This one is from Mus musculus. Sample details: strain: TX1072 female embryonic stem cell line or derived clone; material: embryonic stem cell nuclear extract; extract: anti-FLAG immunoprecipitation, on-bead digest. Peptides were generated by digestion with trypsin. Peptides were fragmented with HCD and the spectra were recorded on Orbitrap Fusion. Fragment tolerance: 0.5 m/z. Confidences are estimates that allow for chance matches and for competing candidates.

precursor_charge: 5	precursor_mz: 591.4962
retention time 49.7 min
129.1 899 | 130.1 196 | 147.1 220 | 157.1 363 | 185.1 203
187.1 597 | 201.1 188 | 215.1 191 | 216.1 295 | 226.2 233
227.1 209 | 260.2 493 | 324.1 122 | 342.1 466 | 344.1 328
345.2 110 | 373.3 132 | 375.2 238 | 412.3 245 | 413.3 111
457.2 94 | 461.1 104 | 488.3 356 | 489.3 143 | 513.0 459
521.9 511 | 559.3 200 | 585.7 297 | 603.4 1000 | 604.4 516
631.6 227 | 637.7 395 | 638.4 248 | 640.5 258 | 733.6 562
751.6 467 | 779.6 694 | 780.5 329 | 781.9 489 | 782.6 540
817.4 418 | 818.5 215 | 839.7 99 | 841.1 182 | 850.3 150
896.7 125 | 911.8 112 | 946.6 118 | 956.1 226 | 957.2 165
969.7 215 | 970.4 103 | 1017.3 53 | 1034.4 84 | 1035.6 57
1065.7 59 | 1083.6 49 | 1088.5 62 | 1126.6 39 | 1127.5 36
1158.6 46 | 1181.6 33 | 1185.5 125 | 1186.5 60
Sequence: VSKPKWPPEDDVCKTEAPEDVDLDLK [near certain]
Molecular formula: C130H205N31O45S
Calculated mass: 2952.4427 Da
Cleavages seen: 12 of 25
Organism: Mus musculus
Matched peaks:
129.1: y1-H2O
147.1: y1
187.1: b2
260.2: y2
375.2: y3
412.3: b4 or b7 2+
461.1: b8 2+
488.3: y4
489.3: y4 M+1
559.3: y15 3+
603.4: y5
604.4: y5 M+1
637.7: b17 3+
640.5: b11 2+
751.6: b20 3+
817.4: y7
818.5: y7 M+1
946.6: y8
956.1: b17 2+
1017.3: y18 2+
1126.6: b20 2+